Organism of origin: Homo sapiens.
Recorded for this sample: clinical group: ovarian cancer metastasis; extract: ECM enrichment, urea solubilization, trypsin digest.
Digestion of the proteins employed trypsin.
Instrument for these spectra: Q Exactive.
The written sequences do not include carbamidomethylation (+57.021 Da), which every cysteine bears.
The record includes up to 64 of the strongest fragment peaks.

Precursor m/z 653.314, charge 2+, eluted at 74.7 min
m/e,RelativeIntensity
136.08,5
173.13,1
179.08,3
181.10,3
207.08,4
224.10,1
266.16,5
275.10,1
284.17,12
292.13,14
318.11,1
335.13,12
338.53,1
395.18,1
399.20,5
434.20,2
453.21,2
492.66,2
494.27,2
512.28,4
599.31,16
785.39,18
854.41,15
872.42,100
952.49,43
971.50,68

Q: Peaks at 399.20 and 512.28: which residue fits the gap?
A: The match is leucine or isoleucine (L/I): gap 113.08, residue mass 113.08.

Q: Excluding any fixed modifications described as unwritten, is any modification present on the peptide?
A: Affirmative: carbamylation on the N-terminus.

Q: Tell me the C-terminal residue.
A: Lysine [K].

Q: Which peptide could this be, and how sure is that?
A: (carb)-YQVSWSLDHK
Estimated confidence: 0.85
Other contenders: none

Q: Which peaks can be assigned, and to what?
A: [(284.17, "y2"), (399.20, "y3"), (512.28, "y4"), (599.31, "y5"), (785.39, "y6"), (872.42, "y7"), (971.50, "y8"), (207.08, "b1"), (335.13, "b2"), (434.20, "b3"), (266.16, "y2-18"), (494.27, "y4-18"), (854.41, "y7-18"), (318.11, "b2-17"), (179.08, "a1"), (453.21, "internal SLDH"), (136.08, "Imm-Y")]

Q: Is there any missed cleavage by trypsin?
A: Missed sites: 0.

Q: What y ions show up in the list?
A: y2, y3, y4, y5, y6, y7 and y8.

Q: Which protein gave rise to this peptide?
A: Translocon-associated protein subunit delta (SSR4, P51571), residues 86 to 95.

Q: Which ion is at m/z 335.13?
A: At m/z 335.13 the ion is b2, which denotes the first 2 residues (YQ), charge 1+.